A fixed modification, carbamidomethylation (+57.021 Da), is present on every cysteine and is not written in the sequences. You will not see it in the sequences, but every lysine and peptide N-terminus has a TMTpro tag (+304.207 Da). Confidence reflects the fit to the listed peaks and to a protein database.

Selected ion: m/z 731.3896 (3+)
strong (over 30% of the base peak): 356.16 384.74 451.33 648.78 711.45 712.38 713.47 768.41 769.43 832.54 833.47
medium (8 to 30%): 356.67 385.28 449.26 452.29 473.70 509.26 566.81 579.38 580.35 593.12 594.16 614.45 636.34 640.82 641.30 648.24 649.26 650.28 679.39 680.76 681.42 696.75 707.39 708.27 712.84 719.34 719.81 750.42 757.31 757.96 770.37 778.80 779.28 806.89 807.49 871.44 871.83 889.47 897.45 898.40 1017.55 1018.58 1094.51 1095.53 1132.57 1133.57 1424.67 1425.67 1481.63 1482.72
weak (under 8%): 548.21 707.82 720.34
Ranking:
#1 DWLIGGADYEGPYK (confidence 0.99)
Mods: only the fixed ones
Molecular formula: C90[13C]14H152N18[15N]4O29
Calculated monoisotopic mass: 2191.1447 Da
Precursor mass error: +1.1 ppm
Matched intensity: 59%
Cleavages seen: 10 of 13
Protein: Solute-binding protein family 5 domain-containing protein (KY5_5282, A0A291QES0)
Position in protein: 155-168
Species: Streptomyces formicae
Observed mass: 2191.147 Da
Stretches of unproven order: D1-L3, G6-A7
Peak assignments:
y4 768.41
y1 451.33
b4 832.54
y3 711.45
y4 M+1 769.43
b4 M+1 833.47
y4++ 384.74
y3++ 356.16
y3 M+1 712.38
b9++ 648.78
b10++ 712.84
y5 897.45
b8 1132.57
b8++ 566.81
y5 M+1 898.40
y10++ 680.76
b3 719.34
b7 1017.55
b10 1424.67
y7-H2O++ 579.38
y5++ 449.26
y2 614.45
b7++ 509.26
b11 1481.63
b5 889.47
y1 M+1 452.29
b13++ or b5-H2O 871.44
y4-H2O 750.42

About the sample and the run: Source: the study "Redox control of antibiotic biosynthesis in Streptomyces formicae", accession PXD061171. Sample: Streptomyces formicae. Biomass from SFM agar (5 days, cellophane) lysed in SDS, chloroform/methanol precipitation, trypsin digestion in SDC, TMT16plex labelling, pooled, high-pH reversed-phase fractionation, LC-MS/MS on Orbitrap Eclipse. Sample details: material: whole-cell biomass; medium: SFM agar; time: 5 days growth. The proteins underwent trypsin digestion. Acquisition: CID on Orbitrap Eclipse. Fragment masses are of low resolution, good to about 0.5 m/z.